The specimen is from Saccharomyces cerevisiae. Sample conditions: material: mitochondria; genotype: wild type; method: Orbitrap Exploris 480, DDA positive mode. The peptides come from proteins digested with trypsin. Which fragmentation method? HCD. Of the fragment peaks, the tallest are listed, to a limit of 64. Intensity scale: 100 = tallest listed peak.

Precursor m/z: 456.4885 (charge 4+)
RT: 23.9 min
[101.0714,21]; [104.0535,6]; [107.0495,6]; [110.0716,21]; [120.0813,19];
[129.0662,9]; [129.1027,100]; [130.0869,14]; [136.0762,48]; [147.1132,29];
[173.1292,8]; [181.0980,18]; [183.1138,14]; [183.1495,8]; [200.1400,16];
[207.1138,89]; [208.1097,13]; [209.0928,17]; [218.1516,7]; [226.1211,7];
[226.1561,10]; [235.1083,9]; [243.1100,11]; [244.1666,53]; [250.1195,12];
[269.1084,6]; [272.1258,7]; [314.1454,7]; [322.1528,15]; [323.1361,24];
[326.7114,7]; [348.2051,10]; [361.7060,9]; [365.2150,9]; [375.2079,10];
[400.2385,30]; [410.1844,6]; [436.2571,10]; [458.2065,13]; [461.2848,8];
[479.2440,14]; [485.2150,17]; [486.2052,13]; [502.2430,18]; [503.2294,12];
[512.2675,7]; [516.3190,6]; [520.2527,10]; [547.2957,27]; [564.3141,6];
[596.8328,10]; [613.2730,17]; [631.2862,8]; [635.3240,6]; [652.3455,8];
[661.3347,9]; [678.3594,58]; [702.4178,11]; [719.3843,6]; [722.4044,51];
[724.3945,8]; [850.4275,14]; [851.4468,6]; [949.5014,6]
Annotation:
mz,ion
147.1132,y1 +K
244.1666,y2 +P
375.2079,y3 +M
512.2675,y4 +H
722.4044,y6 +PL
361.7060,y6^2
547.2957,y10^2
596.8328,y11^2 +V
226.1211,b2 +QP
503.2294,b4 +NY
631.2862,b5 +Q
129.1027,y1-18
130.0869,y1-17
226.1561,y2-18
652.3455,y12-17^2
208.1097,b2-18
209.0928,b2-17
322.1528,b3-18
323.1361,b3-17
485.2150,b4-18
486.2052,b4-17
613.2730,b5-18
101.0714,a1
200.1400,AK internal
269.1084,HM internal
272.1258,VGD internal
348.2051,PLH internal
479.2440,PLHM internal
104.0535,imm. M
110.0716,imm. H
136.0762,imm. Y
Putative peptide: QPNYQVGDAKPLHMPK (almost certain)
Monoisotopic mass: 1821.9196 Da; Error: +2.9 ppm; Bond coverage: 9 of 15; Protein match: Large ribosomal subunit protein bL28m (MRPL24, P36525); Order not fixed by the main ion series: Q1-P2, N3-Y4, G7-K10, P11-L12